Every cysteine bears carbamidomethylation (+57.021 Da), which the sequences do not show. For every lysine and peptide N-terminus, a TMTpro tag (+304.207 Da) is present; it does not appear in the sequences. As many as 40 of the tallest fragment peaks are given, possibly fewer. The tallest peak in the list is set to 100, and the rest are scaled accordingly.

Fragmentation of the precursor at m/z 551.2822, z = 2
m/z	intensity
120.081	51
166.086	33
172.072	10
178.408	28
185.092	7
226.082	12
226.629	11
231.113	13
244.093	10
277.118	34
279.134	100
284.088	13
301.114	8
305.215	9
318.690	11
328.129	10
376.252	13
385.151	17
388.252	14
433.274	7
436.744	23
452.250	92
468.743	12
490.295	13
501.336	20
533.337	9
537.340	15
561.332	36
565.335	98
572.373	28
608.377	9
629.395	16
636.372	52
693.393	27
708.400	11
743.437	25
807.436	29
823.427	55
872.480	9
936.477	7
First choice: M[+15.9949]LAGNEF
Estimated confidence: 0.99
Other possibilities: none
Modified residues: oxidation on M1 | Mass error: +0.1 ppm | Share of listed intensity explained: 59% | From protein: Ubiquitin-like protein ISG15 (ISG15, P05161) | Protein positions: 9-15 | Taxon: Homo sapiens | Residues the ladder does not order: none
Peak identities: 120.081 (imm(F)) | 166.086 (y1) | 172.072 (internal-GN) | 226.082 (internal-NE-H2O) | 244.093 (internal-NE) | 277.118 (y2-H2O) | 301.114 (internal-GNE) | 305.215 (whole tag) | 452.250 (b1) | 501.336 (b2-CH4SO) | 537.340 (a2) | 565.335 (b2) | 572.373 (b3-CH4SO) | 608.377 (a3) | 629.395 (b4-CH4SO) | 636.372 (b3) | 693.393 (b4) | 743.437 (b5-CH4SO) | 807.436 (b5) | 872.480 (b6-CH4SO) | 936.477 (b6)

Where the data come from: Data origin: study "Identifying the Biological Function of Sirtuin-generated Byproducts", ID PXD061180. Sample source (organism): Homo sapiens. The sample: strain: HCT116; material: cell lysate; extract: soluble fraction after 48-58 °C heat gradient; multiplexed treatments: water control, O-acetyl-ADP-ribose, ADP-ribose, nicotinamide, NAD, AMP (1 mM each). Proteolytic enzyme: trypsin. Fragmentation by HCD; spectra measured on Orbitrap Fusion Lumos.